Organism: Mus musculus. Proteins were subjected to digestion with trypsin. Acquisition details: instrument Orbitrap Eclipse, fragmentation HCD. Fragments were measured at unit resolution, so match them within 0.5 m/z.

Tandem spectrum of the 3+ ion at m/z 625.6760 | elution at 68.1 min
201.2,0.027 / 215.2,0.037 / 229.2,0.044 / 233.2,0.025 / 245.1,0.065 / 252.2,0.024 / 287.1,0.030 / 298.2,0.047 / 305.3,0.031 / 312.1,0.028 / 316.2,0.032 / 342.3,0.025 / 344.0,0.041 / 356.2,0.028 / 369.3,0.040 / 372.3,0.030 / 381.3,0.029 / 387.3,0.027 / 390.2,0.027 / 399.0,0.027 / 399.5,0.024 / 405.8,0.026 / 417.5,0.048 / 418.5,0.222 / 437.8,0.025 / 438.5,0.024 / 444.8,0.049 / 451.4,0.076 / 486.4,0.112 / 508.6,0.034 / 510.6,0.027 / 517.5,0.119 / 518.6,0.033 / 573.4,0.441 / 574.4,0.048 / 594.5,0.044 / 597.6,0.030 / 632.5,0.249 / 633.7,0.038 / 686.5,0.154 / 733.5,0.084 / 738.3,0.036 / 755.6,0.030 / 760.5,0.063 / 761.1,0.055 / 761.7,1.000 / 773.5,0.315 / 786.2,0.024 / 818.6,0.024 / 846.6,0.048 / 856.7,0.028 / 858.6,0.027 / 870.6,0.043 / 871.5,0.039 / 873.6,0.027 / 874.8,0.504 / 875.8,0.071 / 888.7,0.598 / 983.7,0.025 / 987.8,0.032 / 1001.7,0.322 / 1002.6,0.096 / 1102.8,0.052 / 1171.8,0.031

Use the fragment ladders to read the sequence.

Precursor record: m/z 625.6760 | charge 3+ | neutral mass 1874.006 Da.

y ladder from the C-terminus, baseline water + proton = 19.018:
y(n) 486.4: +467.4 = a stretch that the mass alone does not identify
y(n) 573.4: +87.0 = S
y(n) 686.5: +113.1 = L/I
y(n) 773.5: +87.0 = S
y(n) 888.7: +115.2 = D
y(n) 1001.7: +113.0 = L/I
MH+ minus the last y ion: 873.3 = maybe H + K(+304.21), after taking off the terminal +304.21; order not shown

b-ion ladder, read starting at the N-terminus, from a single proton (1.007):
b1 418.5: +417.5 = L/I with the terminal +304.21
b2 517.5: +99.0 = V
b3 632.5: +115.0 = D
b4 761.7: +129.2 = E
b5 874.8: +113.1 = L/I
b6 987.8: +113.0 = L/I
b7 1102.8: +115.0 = D

These singly charged ions give only part of the sequence: [TMTpro]-LVDELLDSLS[467.4 Da]. Mass does not tell L from I, so L stands for either.

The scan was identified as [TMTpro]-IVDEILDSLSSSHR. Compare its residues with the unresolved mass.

467.4: SSHR, 467.224 by calculation
Its calculated mass is 1874.007 Da, and the precursor gives 1874.006.

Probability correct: 0.99
Ions assigned:
  387.3 y7(2+)
  418.5 b1
  444.8 y8(2+)
  486.4 y4
  517.5 b2
  518.6 b2+i
  573.4 y5
  574.4 y5+i
  632.5 b3
  633.7 b3+i
  686.5 y6
  733.5 a4
  761.7 b4
  773.5 y7
  856.7 b5-18
  870.6 y8-18
  874.8 b5
  875.8 b5+i
  888.7 y8
  983.7 y9-18
  987.8 b6
  1001.7 y9
  1002.6 y9+i
  1102.8 b7
  1171.8 b8-18